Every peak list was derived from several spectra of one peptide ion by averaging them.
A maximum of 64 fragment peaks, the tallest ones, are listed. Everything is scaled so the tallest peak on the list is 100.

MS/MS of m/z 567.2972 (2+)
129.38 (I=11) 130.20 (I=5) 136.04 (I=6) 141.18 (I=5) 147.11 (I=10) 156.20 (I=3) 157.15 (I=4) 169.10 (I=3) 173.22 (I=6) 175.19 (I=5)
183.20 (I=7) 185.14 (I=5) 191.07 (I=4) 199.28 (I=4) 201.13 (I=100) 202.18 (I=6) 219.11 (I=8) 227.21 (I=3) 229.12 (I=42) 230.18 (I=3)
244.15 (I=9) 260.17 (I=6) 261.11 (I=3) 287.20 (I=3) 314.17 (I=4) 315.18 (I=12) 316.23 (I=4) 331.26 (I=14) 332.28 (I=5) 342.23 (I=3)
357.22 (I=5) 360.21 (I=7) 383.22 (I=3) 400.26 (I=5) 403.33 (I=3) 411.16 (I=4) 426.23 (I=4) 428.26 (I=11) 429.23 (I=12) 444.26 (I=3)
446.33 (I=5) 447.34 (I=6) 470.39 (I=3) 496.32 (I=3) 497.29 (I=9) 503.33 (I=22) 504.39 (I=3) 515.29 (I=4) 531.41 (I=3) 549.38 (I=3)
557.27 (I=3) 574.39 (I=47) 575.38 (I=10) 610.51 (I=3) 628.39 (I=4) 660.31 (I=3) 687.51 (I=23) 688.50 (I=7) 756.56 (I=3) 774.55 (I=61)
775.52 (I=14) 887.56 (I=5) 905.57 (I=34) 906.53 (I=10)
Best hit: DLMSIAGDALK
Confidence: 99%
PTMs: none
Molecular formula: C48H84N12O17S
Monoisotopic mass: 1132.5798 Da
Intensity explained: 69%
Bond coverage: 9 of 10
Stretches of unproven order: D1-L2
Identified fragments: 147.11 = y1; 201.13 = a2; 229.12 = b2; 260.17 = y2; 331.26 = y3; 342.23 = b3-H2O; 360.21 = b3; 428.26 = y4-H2O; 429.23 = b4-H2O or y4-NH3; 446.33 = y4; 447.34 = b4; 503.33 = y5; 504.39 = y5 iso1; 574.39 = y6; 575.38 = y6 iso1; 687.51 = y7; 756.56 = y8-H2O; 774.55 = y8; 775.52 = y8 iso1; 887.56 = y9-H2O; 905.57 = y9; 906.53 = y9 iso1

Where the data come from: The sample was sourced from Zea mays. Precursor fragmentation: HCD. Fragment m/z values are accurate only to about 0.5.